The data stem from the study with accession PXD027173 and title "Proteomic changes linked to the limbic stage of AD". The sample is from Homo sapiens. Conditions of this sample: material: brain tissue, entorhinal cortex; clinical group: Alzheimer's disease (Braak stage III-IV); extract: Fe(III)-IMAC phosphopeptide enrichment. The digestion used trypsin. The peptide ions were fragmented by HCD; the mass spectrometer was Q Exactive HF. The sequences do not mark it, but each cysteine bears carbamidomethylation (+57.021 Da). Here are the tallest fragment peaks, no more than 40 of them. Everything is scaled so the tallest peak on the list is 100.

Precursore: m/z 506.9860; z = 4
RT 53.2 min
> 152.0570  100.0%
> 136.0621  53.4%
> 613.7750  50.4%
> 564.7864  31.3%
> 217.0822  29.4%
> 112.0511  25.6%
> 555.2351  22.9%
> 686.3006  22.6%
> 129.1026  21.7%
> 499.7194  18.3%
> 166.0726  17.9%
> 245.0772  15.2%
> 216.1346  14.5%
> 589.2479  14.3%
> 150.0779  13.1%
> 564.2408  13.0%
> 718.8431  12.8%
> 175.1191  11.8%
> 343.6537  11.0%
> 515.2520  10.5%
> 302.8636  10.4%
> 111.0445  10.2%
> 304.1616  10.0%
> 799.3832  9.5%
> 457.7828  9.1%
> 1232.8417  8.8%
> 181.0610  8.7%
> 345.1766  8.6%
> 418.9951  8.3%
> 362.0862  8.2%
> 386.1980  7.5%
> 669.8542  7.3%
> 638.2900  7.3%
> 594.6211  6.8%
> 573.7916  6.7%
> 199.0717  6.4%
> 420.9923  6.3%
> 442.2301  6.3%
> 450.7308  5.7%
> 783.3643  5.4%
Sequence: DESKEPIVEVRT(ph)EEER
Confidence in the match: 0.99
PTMs: phosphorylation on T12 | Calculated monoisotopic mass: 2023.9099 Da | Precursor mass error: +2.4 ppm | Matched intensity: 50% | Cleavages seen: 9 of 15 | Observed mass: 2023.915 Da
Peak annotations: 175.1191 y1+; 216.1346 internal-SK; 217.0822 a2+; 245.0772 b2+; 304.1616 y2+; 343.6537 b6++; 345.1766 internal-ESK; 442.2301 internal-SKEP; 450.7308 y7-H3PO4++; 499.7194 y7++; 515.2520 y8-H3PO4++; 555.2351 y8-H2O++; 564.2408 y8++; 564.7864 y9-H3PO4++; 589.2479 b5+; 613.7750 y9++; 669.8542 y11-H3PO4++; 686.3006 b6+; 718.8431 y11++; 783.3643 y12++; 799.3832 b7+